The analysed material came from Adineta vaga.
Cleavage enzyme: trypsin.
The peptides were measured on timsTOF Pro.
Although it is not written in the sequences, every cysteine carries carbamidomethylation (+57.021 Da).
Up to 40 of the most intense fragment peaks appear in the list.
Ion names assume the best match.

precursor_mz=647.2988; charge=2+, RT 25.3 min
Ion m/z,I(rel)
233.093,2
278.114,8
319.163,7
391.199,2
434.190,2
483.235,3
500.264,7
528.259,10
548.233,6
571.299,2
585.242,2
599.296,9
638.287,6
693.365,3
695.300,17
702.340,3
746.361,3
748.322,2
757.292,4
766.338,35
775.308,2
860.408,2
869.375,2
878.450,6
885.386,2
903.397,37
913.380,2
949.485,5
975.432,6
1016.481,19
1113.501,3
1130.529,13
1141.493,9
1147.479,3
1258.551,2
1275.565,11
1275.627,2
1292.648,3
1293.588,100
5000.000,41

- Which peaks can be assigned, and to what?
  319.163 [y3 +GDK], 434.190 [y4 +D], 548.233 [y5 +N], 695.300 [y6 +F], 766.338 [y7 +A], 903.397 [y8 +H], 1016.481 [y9 +L], 1130.529 [y10 +N], 278.114 [b2 +YN], 391.199 [b3 +L], 528.259 [b4 +H], 599.296 [b5 +A], 746.361 [b6 +F], 860.408 [b7 +N], 975.432 [b8 +D], 1147.479 [b10 +GD], 748.322 [y7-18], 885.386 [y8-18], 1113.501 [y10-17], 500.264 [a4], 571.299 [a5], 638.287 [parent-18^2+], 1293.588 [parent]

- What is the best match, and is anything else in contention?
  YNLHAFNDGDK
Posterior probability: 99%

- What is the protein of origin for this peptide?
  Probable beta-glucosidase G (EDS130_LOCUS3468, A0A813QZX2, Adineta ricciae), residues 487 to 497.

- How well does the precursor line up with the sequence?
  The error is +3.5 ppm relative to the theoretical m/z of 647.2966.

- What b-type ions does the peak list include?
  b2, b3, b4, b5, b6, b7, b8 and b10.